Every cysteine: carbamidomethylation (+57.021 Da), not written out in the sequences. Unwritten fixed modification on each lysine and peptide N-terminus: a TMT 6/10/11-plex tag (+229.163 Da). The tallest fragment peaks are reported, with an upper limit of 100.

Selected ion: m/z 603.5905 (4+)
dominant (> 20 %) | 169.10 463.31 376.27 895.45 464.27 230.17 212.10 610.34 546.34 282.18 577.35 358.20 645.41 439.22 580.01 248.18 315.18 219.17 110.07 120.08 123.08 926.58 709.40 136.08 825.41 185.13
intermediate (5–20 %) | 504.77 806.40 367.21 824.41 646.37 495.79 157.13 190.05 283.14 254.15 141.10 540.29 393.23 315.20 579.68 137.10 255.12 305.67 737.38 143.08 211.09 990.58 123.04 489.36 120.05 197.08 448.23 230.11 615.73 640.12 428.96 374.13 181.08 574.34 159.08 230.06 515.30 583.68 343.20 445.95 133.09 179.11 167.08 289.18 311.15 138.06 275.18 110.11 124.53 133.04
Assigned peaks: 376.27 (y1 +K), 463.31 (y2 +S), 610.34 (y3 +M[Oxidation]), 305.67 (y3^2+), 709.40 (y4 +V), 990.58 (y7 +PAL), 495.79 (y7^2+), 393.23 (b1 +Y), 464.27 (b2 +A), 577.35 (b3 +I), 737.38 (b4 +C), 824.41 (b5 +S), 895.45 (b6 +A), 546.34 (y3-CH4SO), 645.41 (y4-CH4SO), 926.58 (y7-CH4SO), 806.40 (b5-H2O), 212.10 (AAS-H2O internal), 230.11 (AAS internal), 282.18 (ALP internal), 343.20 (SALA internal), 133.04 (imm(C(cam))), 136.08 (imm(Y)), 230.17 (cleaved tag)
Leading candidate: YAICSALAASALPALVM[Oxidation]SK (almost certain)
Precursor mass error: -1.7 ppm
Share of listed intensity explained: 51%
Backbone bonds with an ion: 11 of 18
Organism: Mus musculus

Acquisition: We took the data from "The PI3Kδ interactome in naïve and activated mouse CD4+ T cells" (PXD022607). The biological source of the sample is Mus musculus. The sample: material: CD4+ T cell blasts; extract: streptavidin affinity purification; mixed: p110δ-AviTag vs control pull-down, unstimulated vs TCR-stimulated. Enzymatic digestion was performed using trypsin. The fragmentation method was HCD, and the measurements were made on Q Exactive Plus.